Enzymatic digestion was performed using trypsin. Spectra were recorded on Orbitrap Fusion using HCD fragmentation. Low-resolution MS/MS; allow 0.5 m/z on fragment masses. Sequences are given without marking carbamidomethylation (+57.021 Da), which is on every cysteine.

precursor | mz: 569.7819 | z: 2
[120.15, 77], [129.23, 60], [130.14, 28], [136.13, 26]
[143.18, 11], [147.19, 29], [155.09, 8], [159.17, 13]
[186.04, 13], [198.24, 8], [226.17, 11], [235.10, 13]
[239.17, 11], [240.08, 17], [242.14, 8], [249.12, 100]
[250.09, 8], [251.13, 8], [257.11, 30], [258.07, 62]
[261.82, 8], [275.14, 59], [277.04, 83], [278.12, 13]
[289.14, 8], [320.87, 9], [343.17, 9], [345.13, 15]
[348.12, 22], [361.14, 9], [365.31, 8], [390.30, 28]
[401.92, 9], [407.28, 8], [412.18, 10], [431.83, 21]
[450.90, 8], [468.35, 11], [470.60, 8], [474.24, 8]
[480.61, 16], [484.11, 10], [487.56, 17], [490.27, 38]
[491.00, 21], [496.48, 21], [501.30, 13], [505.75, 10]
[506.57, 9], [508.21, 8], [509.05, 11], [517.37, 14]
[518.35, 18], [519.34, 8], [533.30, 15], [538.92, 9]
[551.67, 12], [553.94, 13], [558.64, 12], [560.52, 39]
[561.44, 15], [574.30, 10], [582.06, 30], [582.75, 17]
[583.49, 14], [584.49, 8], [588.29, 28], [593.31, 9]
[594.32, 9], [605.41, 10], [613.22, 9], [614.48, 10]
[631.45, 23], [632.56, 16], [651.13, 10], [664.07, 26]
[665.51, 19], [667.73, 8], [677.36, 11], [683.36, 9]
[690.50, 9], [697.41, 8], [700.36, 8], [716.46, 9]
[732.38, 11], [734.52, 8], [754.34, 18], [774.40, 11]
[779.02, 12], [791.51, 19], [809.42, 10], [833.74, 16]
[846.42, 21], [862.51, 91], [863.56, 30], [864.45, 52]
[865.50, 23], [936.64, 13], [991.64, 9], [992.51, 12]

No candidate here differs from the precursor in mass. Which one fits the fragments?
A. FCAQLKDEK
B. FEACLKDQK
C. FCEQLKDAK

FEACLKDQK, labeled B. Matched fragment ions of the b and y series: 8 for A, 15 for B and 5 for C.

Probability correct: 0.99
Marked peaks:
147.19	y1 +K
275.14	y2 +Q
390.30	y3 +D
518.35	y4 +K
631.45	y5 +L
791.51	y6 +C
862.51	y7 +A
431.83	y7(2+)
991.64	y8 +E
496.48	y8(2+)
277.04	b2 +FE
348.12	b3 +A
508.21	b4 +C
864.45	b7 +LKD
992.51	b8 +Q
129.23	y1-18
501.30	y4-17
774.40	y6-17
490.27	b4-18
732.38	b6-17
846.42	b7-18
249.12	a2
560.52	parent-18(2+)
519.34	y4 13C
863.56	y7 13C
865.50	b7 13C